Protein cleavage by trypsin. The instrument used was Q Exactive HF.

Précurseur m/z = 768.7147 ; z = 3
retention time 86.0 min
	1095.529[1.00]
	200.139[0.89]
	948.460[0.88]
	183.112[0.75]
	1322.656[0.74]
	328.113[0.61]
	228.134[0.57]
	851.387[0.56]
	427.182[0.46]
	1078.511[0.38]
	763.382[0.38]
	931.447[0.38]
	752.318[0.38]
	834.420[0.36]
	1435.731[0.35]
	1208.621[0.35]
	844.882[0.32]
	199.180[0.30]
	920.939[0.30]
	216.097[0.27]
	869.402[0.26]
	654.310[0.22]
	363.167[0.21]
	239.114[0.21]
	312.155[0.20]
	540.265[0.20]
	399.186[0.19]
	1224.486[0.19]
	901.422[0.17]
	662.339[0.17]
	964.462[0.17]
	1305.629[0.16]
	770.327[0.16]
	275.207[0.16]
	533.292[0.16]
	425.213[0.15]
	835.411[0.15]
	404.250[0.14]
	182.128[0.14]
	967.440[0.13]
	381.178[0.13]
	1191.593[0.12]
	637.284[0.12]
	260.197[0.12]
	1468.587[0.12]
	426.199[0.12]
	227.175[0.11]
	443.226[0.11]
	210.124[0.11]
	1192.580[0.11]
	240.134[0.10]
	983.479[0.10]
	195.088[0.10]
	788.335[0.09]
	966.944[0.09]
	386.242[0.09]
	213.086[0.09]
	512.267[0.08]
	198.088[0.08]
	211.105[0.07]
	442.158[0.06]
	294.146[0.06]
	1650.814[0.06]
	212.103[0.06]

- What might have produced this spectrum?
  QVTNPDDVINLFNATEEEKK
Confidence: 99%

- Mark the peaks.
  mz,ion
198.088,int TN-H2O
200.139,a2
210.124,b2-H2O
211.105,b2-NH3
212.103,int NP
213.086,int PD
216.097,int TN
228.134,b2
275.207,y2
312.155,b3-NH3
328.113,int PDD
386.242,y3-H2O
404.250,y3
425.213,b4-H2O
426.199,b4-NH3
427.182,int PDDV
442.158,int NPDD
443.226,b4
533.292,y4
540.265,int PDDVI
654.310,int PDDVIN
662.339,y5
752.318,b7-H2O
763.382,y6
770.327,b7
834.420,y7
851.387,b8-H2O
869.402,b8
948.460,y8
964.462,b9-H2O
1078.511,b10-H2O
1095.529,y9
1191.593,b11-H2O
1192.580,b11-NH3
1208.621,y10
1305.629,y11-NH3
1322.656,y11
1435.731,y12

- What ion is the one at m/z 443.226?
  You are looking at b4 at m/z 443.226, which corresponds to the first 4 residues (QVTN), charge 1+.

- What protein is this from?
  IIABC fructose/xylitol-PTS (fxpC, Q8KWT9), residues 135 to 154; number of other genes with the same peptide: 1.

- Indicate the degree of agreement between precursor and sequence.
  Taking 768.7166 as the calculated m/z, the error equals -2.5 ppm.